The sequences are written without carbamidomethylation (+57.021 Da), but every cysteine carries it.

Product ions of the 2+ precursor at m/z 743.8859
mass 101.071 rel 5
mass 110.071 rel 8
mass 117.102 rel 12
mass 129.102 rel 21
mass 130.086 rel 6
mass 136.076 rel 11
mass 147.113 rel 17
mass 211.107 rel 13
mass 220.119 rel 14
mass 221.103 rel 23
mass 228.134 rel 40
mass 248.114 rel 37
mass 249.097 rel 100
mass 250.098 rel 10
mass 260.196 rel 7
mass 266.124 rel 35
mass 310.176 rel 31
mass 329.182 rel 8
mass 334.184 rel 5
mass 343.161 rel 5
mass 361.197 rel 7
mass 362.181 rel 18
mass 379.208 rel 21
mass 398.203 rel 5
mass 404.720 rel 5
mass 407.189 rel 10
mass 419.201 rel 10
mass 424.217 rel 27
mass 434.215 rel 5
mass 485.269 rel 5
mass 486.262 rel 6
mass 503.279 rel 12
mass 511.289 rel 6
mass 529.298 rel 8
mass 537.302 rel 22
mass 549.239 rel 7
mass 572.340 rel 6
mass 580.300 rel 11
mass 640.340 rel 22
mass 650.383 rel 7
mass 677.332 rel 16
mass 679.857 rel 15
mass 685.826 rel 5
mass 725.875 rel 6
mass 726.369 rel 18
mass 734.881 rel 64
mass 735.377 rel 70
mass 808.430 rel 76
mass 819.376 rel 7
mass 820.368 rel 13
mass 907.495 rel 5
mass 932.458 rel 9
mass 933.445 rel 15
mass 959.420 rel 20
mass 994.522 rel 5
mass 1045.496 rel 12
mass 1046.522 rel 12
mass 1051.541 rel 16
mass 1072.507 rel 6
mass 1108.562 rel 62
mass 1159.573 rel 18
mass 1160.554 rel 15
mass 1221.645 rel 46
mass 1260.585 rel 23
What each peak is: 147.113 = y1 +K; 310.176 = y2 +Y; 424.217 = y3 +N; 537.302 = y4 +L; 650.383 = y5 +L; 907.495 = y7 +QQ(deam); 994.522 = y8 +S; 1051.541 = y9 +G; 1108.562 = y10 +G; 1221.645 = y11 +L; 679.857 = y12^2 +H; 266.124 = b2 +QH; 379.208 = b3 +L; 129.102 = y1-18; 130.086 = y1-17; 407.189 = y3-17; 248.114 = b2-18; 249.097 = b2-17; 361.197 = b3-18; 362.181 = b3-17; 819.376 = b8-18; 932.458 = b9-18; 933.445 = b9-17; 1046.522 = b10-17; 580.300 = b11-18^2; 101.071 = a1; 734.881 = precursor-18^2; 735.377 = precursor-17^2; 228.134 = internal-LN; 110.071 = imm. H; 136.076 = imm. Y
Top hit: QHLGGSQQ(deam)LLNYK (low, 50%); else QHLGGSQ(deam)QLLNYK (low, 45%)
The site of the modification is ambiguous.
Protein's organism: Homo sapiens

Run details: The sample under study is from Homo sapiens. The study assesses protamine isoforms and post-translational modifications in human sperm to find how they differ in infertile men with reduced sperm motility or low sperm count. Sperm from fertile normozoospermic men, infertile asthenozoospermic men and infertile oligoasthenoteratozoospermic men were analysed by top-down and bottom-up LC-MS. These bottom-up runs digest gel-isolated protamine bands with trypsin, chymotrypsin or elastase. Sample details: material: sperm; extract: acid-extracted protamines, gel bands of protamine 1 and 2. Proteolytic enzyme: trypsin. Instrument for these spectra: Orbitrap Fusion Lumos.